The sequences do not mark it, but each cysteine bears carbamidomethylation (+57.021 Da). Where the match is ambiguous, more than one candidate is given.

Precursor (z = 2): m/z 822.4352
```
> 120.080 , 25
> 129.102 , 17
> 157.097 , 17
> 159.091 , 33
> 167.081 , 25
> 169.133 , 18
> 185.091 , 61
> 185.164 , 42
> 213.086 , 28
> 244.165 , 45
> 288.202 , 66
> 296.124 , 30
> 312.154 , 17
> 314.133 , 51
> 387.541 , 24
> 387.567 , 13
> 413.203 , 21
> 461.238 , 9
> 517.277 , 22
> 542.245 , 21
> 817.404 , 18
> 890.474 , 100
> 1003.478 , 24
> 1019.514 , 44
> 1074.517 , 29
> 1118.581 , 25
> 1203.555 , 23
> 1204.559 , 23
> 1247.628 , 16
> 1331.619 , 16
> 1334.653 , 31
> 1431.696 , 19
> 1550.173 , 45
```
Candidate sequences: {"IVPSEVEPLYSWPK": "firm, 99%"}
Modified residues: none; Monoisotopic mass: 1642.8607 Da; Precursor error: -2.9 ppm; Protein: Sodium-coupled neutral amino acid transporter 5 (SLC38A5, Q5E9S9); Location: 430-443; Protein's organism: Bos taurus; Order not shown by the fragments: I1-V2, P8-Y10, S11-W12, P13-K14
Assignments:
* 244.165 = y_2
* 517.277 = y_4
* 890.474 = y_7
* 1019.514 = y_8
* 1118.581 = y_9
* 1247.628 = y_10
* 1334.653 = y_11
* 1431.696 = y_12
* 129.102 = y_1-H2O
* 185.164 = a_2
* 296.124 = int(PSE-H2O)
* 314.133 = int(PSE)
* 413.203 = int(VPSE)
* 461.238 = int(PLYS)
* 542.245 = int(PSEVE)
* 159.091 = Imm-W

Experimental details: The sample derives from Bos taurus. Recorded for this sample: strain: TBL20 (BL20 infected with Theileria annulata Hissar); material: extracellular vesicles from culture supernatant; treatment: Theileria annulata infection; time: 12 hours conditioning; medium: RPMI with 20% EV-depleted fetal calf serum; extract: ultracentrifugation EV pellet, tryptic digest. Proteolytic enzyme: trypsin. Instrument | Q Exactive.